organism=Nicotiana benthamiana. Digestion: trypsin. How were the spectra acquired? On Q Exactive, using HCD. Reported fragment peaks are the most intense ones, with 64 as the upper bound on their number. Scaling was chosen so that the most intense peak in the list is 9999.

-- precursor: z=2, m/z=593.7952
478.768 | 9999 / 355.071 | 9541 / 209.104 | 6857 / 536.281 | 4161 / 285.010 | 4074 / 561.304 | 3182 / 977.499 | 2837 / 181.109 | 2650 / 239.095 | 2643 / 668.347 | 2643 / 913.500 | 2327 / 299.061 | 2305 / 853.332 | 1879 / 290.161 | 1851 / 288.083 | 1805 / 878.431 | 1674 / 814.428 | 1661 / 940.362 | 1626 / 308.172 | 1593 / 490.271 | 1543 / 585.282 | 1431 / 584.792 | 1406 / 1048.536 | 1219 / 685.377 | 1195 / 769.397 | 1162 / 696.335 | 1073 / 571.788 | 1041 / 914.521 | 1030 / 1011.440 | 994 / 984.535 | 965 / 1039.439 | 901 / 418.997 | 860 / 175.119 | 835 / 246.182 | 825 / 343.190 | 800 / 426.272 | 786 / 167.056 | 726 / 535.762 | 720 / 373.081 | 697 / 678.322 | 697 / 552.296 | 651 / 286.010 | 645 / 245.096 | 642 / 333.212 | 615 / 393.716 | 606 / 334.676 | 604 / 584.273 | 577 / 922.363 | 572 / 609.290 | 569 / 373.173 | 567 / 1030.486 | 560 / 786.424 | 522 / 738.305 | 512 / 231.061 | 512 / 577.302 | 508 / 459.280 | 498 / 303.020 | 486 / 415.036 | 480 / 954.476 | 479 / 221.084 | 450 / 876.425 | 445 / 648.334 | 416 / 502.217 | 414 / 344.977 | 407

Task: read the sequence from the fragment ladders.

The precursor has m/z 593.7952 and charge 2+, which gives a neutral mass of 1185.576 Da.

Here is the y series, read from the C-terminus and starting from water plus a proton (19.018):
y1 175.119: +156.101 = R
y3 459.280: +284.161 = possibly Q + R
y5 685.377: +226.097 = possibly E + P
y6 786.424: +101.047 = T
From the last y ion to the whole peptide (MH+): 400.16 = a gap of unknown composition

b ladder, read from the N-terminal end, beginning with a proton (1.007):
b2 231.061: +230.054 = perhaps D + D
b3 288.083: +57.022 = G
b5 502.217: +214.134 = possibly L/I + T

Between the cleavages of b 288.083 and y 786.424, by the precursor mass: 113.08 = L/I

Combined: <230.054>GLT<226.097><284.161>R. These steps give only the mass of each gap. Each L may be isoleucine.

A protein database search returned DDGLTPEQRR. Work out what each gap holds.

DD accounts for the 230.054 gap (calc. 230.054).
PE accounts for the 226.097 gap (calc. 226.095).
QR accounts for the 284.161 gap (calc. 284.160).
Calculated mass 1185.574 Da; observed 1185.576 Da.

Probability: 0.99
Peaks accounted for:
175.12 → y1
231.06 → b2
288.08 → b3
334.68 → y5-NH3 2+
343.19 → y5 2+
393.72 → y6 2+
459.28 → y3
478.77 → y8 2+
502.22 → b5
536.28 → y9 2+
584.79 → precursor-H2O 2+
585.28 → precursor-NH3 2+
668.35 → y5-NH3
685.38 → y5
769.40 → y6-NH3
786.42 → y6